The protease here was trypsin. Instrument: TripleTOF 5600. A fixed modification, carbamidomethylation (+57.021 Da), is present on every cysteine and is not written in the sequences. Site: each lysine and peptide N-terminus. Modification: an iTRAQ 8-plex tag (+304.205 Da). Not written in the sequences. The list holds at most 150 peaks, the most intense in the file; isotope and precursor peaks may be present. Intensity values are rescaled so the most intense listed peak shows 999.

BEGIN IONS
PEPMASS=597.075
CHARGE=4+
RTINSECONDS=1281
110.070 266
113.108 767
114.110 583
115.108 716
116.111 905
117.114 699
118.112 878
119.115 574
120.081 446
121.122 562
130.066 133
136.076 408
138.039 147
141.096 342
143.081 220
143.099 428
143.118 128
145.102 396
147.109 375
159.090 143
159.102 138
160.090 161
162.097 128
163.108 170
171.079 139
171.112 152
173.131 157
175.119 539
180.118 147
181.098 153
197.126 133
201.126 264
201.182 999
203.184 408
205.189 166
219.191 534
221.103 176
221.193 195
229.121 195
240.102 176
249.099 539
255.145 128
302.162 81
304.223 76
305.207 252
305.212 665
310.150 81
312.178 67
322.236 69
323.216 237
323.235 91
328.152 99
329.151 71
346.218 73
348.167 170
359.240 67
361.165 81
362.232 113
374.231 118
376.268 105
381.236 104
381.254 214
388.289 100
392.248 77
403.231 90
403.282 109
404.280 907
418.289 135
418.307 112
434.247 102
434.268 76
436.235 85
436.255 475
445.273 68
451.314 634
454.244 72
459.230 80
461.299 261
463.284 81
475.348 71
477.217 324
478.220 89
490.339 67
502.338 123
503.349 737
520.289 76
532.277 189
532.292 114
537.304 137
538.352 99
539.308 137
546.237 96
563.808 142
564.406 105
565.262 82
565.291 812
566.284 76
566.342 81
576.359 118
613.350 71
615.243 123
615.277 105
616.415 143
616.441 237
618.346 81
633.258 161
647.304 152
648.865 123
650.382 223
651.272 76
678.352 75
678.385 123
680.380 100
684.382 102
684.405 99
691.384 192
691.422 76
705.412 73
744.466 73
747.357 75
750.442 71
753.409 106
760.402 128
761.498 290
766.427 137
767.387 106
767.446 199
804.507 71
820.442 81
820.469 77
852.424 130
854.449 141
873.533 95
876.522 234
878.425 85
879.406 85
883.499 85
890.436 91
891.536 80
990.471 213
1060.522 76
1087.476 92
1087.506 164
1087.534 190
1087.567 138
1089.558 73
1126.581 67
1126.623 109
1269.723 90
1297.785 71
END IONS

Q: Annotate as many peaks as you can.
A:
  175.119 y1
  403.231 y3
  532.277 y4
  647.304 y5
  990.471 y8
  1087.534 y9
  760.402 y10++
  854.449 y12++
  436.255 b1
  565.291 b2
  678.385 b3
  537.304 a2
  650.382 a3
  305.212 whole tag
  113.108 reporter ion
  114.110 reporter ion
  115.108 reporter ion
  116.111 reporter ion
  117.114 reporter ion
  118.112 reporter ion
  119.115 reporter ion
  121.122 reporter ion

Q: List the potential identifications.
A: MEITSKPTELDEIDR - 0.99

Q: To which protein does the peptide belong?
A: Clp R domain-containing protein (Ahy_B10g104581, A0A444X5V2), residues 490 to 504 (shared; other genes: 1).

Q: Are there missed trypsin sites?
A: It has none.